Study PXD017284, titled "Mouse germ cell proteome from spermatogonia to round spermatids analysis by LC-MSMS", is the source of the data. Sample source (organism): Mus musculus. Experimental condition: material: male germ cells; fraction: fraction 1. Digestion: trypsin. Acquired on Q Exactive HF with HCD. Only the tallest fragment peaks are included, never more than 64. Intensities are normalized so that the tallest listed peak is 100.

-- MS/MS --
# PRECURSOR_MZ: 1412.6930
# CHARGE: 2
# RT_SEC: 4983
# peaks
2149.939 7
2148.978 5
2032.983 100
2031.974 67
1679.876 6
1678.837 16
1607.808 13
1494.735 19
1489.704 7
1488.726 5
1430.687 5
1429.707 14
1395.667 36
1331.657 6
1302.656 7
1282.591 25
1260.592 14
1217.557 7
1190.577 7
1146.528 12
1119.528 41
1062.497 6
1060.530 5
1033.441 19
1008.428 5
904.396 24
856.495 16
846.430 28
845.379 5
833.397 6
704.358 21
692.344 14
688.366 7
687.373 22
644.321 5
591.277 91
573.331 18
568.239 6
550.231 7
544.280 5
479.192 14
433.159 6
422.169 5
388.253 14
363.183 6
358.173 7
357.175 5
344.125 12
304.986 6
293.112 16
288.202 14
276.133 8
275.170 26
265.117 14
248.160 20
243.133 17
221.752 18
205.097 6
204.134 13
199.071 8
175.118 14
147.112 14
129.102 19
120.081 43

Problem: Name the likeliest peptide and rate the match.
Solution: [-17.0265]-QVFSESKDEIALVLYGTDGTDNALAGK (near certain, 99%)

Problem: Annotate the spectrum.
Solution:
120.081,Imm-F
1119.528,y12
1395.667,y14
846.430,y9
275.170,y3
1282.591,y13
904.396,b8
129.102,y1-H2O
1033.441,b9
1494.735,y15
573.331,y6
1678.837,y17
388.253,y4
147.112,y1
1429.707,b13
204.134,y2
1607.808,y16
1146.528,b10
358.173,b3
1217.557,b11
688.366,y7
1190.577,y23(2+)
1062.497,y11

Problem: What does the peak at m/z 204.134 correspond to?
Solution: For m/z 204.134, the assignment is y2: the last 2 residues (GK), charge 1+.